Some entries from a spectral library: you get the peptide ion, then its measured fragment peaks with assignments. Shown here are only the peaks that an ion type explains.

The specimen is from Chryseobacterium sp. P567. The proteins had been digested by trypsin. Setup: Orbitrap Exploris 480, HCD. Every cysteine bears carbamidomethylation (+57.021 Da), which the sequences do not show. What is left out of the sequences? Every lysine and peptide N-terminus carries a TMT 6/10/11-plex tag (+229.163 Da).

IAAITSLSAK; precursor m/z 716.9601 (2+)
230.170 100 tag ion
315.259 39 a1
343.254 55 b1
376.275 32 y1
386.296 6 a2
414.291 51 b2
447.312 21 y2
457.333 7 a3
485.328 72 b3
534.344 39 y3
570.417 7 a4
598.412 44 b4
647.428 17 y4
671.464 2 a5
681.455 2 b5-H2O
699.459 22 b5
707.955 13 prec-H2O^2
734.460 33 y5
758.499 2 a6
768.481 11 b6-H2O
786.490 17 b6
817.494 3 y6-H2O
835.506 65 y6
871.580 3 a7
881.564 12 b7-H2O
899.574 12 b7
930.584 2 y7-H2O
948.591 27 y7
958.609 1 a8
968.594 4 b8-H2O
986.607 15 b8
1001.615 1 y8-H2O
1019.628 32 y8
1039.633 9 b9-H2O
1057.645 3 b9
1072.656 3 y9-H2O
1090.665 65 y9
Estimated confidence: 0.99

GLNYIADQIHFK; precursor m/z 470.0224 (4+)
110.071 27 H immonium
120.081 6 F immonium
136.076 93 Y immonium
157.134 2 IA-CO internal
159.076 2 AD-CO internal
185.128 3 IA internal
187.071 7 AD internal
223.155 1 IH-CO internal
230.170 11 tag ion
244.093 8 DQ internal
251.151 2 IH internal
257.139 3 HF-CO internal
285.134 3 HF internal
287.191 13 b1
315.130 25 ADQ internal
330.705 42 y3^2
357.176 1 DQI internal
372.280 8 a2
376.276 36 y1
379.209 2 QIH internal
387.247 4 y4^2
400.276 27 b2
428.214 5 IADQ internal
442.764 9 y5-NH3^2
451.276 3 y5^2
486.323 11 a3
508.790 9 y6^2
514.318 100 b3
523.344 62 y2
535.800 2 y7-NH3^2
544.308 39 y7^2
600.851 5 y8^2
601.350 5 y8^2 M+1
649.386 25 a4
660.403 50 y3
677.382 50 b4
773.489 6 y4
Estimated confidence: 0.99

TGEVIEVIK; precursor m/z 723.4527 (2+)
230.170 100 tag ion
286.140 3 GEV internal
303.223 10 a1
331.218 21 b1
342.203 3 EVI internal
376.276 78 y1
388.240 10 b2
489.290 11 a3
489.360 40 y2
517.282 57 b3
588.358 13 a4
588.429 34 y3
616.350 49 b4
699.463 3 y4-H2O
701.440 15 a5
714.448 24 prec-H2O^2
717.471 39 y4
729.434 35 b5
830.558 31 y5
858.476 67 b6
929.632 17 y6
957.545 51 b7
1042.633 3 a8
1058.668 4 y7
1070.628 29 b8
1115.686 20 y8
Estimated confidence: 0.99